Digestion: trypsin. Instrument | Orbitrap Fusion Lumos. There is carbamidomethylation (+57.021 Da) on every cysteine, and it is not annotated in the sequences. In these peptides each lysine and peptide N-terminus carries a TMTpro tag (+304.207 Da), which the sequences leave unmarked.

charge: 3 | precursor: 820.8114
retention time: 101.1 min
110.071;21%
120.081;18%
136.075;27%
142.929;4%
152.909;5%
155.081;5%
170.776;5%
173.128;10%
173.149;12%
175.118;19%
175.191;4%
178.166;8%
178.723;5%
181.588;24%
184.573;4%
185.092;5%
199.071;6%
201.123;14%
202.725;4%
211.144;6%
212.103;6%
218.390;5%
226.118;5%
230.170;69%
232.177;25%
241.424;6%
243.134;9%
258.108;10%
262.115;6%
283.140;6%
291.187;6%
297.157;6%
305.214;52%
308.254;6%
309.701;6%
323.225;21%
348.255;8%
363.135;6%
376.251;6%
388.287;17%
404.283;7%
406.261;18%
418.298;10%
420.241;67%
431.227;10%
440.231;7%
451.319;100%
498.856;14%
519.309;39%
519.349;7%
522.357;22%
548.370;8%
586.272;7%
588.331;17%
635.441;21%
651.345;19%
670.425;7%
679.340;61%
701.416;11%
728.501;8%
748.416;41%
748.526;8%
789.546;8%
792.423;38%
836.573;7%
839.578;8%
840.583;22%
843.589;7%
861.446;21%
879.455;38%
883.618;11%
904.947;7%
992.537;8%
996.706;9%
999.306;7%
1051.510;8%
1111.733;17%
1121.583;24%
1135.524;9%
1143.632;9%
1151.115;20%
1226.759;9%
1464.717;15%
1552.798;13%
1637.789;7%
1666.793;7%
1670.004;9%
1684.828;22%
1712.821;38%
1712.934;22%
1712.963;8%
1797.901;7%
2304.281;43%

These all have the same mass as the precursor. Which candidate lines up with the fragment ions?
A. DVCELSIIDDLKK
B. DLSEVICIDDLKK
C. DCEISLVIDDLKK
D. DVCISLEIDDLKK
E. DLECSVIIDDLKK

Candidate D: DVCISLEIDDLKK. Per candidate, the matched b and y ions number 12 for A, 10 for B, 10 for C, 15 for D and 10 for E.

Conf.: 0.99
Ions assigned: 305.21 -> cleaved tag, 420.24 -> b1, 451.32 -> y1, 498.86 -> y3++, 519.31 -> b2, 651.35 -> a3, 670.43 -> y6++, 679.34 -> b3, 792.42 -> b4, 861.45 -> b5-H2O, 879.46 -> b5, 883.62 -> y2, 992.54 -> b6, 996.71 -> y3, 1111.73 -> y4, 1121.58 -> b7, 1226.76 -> y5, 1464.72 -> b10
Apparently also in the isolation window: TLNDMRQEYEQLIAK, 3+, precursor 820.79. Ions: 519.35 -> b2, 522.36 -> y2, 635.44 -> y3, 748.42 -> b4, 748.53 -> y4, 1712.82 -> b11, 1712.93 -> y11